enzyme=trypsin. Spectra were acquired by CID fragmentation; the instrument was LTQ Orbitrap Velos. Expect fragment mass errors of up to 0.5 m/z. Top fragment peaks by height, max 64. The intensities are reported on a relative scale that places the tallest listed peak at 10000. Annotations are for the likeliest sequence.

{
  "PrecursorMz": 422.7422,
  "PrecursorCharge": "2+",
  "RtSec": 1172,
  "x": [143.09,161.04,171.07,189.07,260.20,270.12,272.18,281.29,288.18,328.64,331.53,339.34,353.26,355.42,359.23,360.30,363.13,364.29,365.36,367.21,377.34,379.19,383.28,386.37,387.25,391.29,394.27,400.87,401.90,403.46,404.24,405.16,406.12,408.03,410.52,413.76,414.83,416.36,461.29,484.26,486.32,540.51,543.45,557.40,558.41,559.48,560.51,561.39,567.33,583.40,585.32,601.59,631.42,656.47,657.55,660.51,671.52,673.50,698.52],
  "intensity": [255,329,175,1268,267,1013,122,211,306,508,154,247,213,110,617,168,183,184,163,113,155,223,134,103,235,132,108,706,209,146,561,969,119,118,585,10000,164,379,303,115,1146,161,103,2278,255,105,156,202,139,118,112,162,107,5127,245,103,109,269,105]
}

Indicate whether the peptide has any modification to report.
The answer is no.

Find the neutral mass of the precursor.
The m/z less the proton mass (1.00728), all multiplied by 2, is 843.470 Da.

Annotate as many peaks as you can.
161.04 → a2
189.07 → b2
270.12 → b3-H2O
288.18 → b3
359.23 → b4
360.30 → b4 13C
413.76 → parent-H2O++
486.32 → y4
557.40 → y5
558.41 → y5 13C
656.47 → y6
657.55 → y6 13C

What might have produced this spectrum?
STVAPELK
Reliability: confident

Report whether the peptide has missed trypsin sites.
None.

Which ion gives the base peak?
m/z 413.76: parent-H2O++, the whole peptide after loss of water.